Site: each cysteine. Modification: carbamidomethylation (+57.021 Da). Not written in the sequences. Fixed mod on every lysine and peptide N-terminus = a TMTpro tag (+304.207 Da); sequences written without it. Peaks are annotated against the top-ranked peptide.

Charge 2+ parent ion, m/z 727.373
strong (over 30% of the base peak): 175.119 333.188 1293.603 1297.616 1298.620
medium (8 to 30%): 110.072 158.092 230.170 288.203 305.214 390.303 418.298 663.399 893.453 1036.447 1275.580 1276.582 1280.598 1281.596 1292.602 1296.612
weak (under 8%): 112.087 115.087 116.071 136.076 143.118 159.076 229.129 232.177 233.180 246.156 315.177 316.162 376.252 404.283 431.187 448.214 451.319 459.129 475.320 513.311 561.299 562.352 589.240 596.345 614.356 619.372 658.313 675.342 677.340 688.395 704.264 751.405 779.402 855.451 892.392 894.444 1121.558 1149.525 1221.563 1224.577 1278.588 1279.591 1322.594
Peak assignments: imm R-NH3 at 112.087; y_1-NH3 at 158.092; SA internal at 159.076; y_1 at 175.119; y_2-NH3 at 229.129; y_2 at 246.156; cleaved tag at 305.214; y_3-H2O at 315.177; y_3-NH3 at 316.162; y_3 at 333.188; a_1 at 390.303; b_1 at 418.298; y_4-NH3 at 431.187; y_4 at 448.214; b_2 at 475.320; y_5 at 561.299; b_3 at 562.352; b_4 at 619.372; y_6-NH3 at 658.313; y_6 at 675.342; a_5 at 751.405; b_5 at 779.402; y_8 at 892.392; b_6 at 893.453; y_10 at 1036.447; b_8 at 1121.558
Peptide: IGSGCNLDSAR
Est. probability: 99%
Modifications: only the fixed ones
Formula: C52[13C]7H101N17[15N]2O21S
Theoretical neutral mass: 1452.7316 Da
Backbone bonds with an ion: 10 of 10
Cleavage: one end was not made by the enzyme

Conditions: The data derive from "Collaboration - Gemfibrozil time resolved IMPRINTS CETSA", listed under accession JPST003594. Sample source (organism): Homo sapiens. Sample details: strain: PC3; fraction: 7. Proteins were proteolysed with trypsin. Instrument = Q Exactive; fragmentation = HCD.